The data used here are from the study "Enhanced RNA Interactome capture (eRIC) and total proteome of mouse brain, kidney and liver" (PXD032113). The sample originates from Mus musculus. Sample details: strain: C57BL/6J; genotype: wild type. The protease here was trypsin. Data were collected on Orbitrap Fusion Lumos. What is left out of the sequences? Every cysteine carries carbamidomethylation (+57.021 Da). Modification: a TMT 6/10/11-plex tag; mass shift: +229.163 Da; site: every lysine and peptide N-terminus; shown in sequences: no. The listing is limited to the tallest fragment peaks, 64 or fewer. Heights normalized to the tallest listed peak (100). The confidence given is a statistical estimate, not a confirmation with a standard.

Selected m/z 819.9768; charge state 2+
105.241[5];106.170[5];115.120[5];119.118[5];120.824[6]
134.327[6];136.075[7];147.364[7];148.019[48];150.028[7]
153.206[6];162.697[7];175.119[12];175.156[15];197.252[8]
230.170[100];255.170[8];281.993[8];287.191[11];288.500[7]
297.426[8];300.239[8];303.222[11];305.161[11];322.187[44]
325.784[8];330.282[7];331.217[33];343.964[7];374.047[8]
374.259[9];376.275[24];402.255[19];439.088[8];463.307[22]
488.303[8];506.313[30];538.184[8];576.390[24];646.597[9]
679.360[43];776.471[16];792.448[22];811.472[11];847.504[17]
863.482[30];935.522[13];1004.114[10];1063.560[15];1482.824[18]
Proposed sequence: TASW[Trp->Kynurenin]LAAELSK - good
Modified residues: oxidation to kynurenine on W4
Molecular formula: C68[13C]8H125N15[15N]2O22
Theoretical neutral mass: 1637.9394 Da
Precursor mass error: -0.2 ppm
Matched intensity: 49%
Cleavages seen: 8 of 10
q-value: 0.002
Annotated peaks:
  230.170 whole tag
  303.222 a(1)+
  331.217 b(1)+
  374.259 a(2)+
  376.275 y(1)+
  402.255 b(2)+
  463.307 y(2)+
  576.390 y(3)+
  679.360 b(4)+
  776.471 y(5)+
  792.448 b(5)+
  847.504 y(6)+
  863.482 b(6)+
  1063.560 b(8)+